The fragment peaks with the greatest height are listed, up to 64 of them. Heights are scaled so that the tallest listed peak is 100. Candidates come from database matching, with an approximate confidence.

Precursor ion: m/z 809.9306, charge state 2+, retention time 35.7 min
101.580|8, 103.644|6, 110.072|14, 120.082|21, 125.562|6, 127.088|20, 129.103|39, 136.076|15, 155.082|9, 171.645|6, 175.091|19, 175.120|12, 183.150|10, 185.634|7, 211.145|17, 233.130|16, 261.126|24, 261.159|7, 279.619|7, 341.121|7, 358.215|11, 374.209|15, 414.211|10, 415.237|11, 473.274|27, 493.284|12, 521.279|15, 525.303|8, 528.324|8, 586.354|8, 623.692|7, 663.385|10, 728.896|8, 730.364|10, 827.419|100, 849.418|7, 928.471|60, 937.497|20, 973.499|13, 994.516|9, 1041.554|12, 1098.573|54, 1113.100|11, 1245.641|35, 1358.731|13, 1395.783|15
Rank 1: YPLFGITPPSGQWR
Reliability: firm, 99%
Modified residues: none
Molecular formula: C78H111N19O19
Monoisotopic mass: 1617.8304 Da
Error: +10.1 ppm
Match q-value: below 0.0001
Protein match: D21 class N6 adenine-specific DNA methyltransferase signature (DEACI_1510, A0A8S0XW80)
Protein positions: 296-309
Measured neutral mass: 1617.847 Da
Assigned peaks:
101.580|8 <unknown>, 103.644|6 <unknown>, 110.072|14 <unknown>, 120.082|21 <F immonium>, 125.562|6 <unknown>, 127.088|20 <unknown>, 129.103|39 <unknown>, 136.076|15 <Y immonium>, 155.082|9 <unknown>, 171.645|6 <unknown>, 175.091|19 <unknown>, 175.120|12 <y1>, 183.150|10 <internal-PL-CO>, 185.634|7 <unknown>, 211.145|17 <internal-PL>, 233.130|16 <a2>, 261.126|24 <b2>, 261.159|7 <internal-LF>, 279.619|7 <unknown>, 341.121|7 <unknown>, 358.215|11 <internal-PLF>, 374.209|15 <b3>, 414.211|10 <y7++>, 415.237|11 <internal-PLFG>, 473.274|27 <unknown>, 493.284|12 <a4>, 521.279|15 <b4>, 525.303|8 <unknown>, 528.324|8 <internal-PLFGI>, 586.354|8 <unknown>, 623.692|7 <unknown>, 663.385|10 <unknown>, 728.896|8 <unknown>, 730.364|10 <y6>, 827.419|100 <y7>, 849.418|7 <unknown>, 928.471|60 <y8>, 937.497|20 <unknown>, 973.499|13 <unknown>, 994.516|9 <unknown>, 1041.554|12 <y9>, 1098.573|54 <y10>, 1113.100|11 <unknown>, 1245.641|35 <y11>, 1358.731|13 <y12>, 1395.783|15 <unknown>

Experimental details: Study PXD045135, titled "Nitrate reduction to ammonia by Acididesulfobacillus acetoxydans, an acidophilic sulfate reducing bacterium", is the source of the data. Sample origin: Acididesulfobacillus acetoxydans. The sample: strain: DSM 29876; material: cells; medium: anoxic basal medium with glycerol and yeast extract; time: mid-exponential phase; treatment: nitrate as electron acceptor (20 mM nitrate). enzyme=trypsin. Setup: Orbitrap Exploris 480, HCD.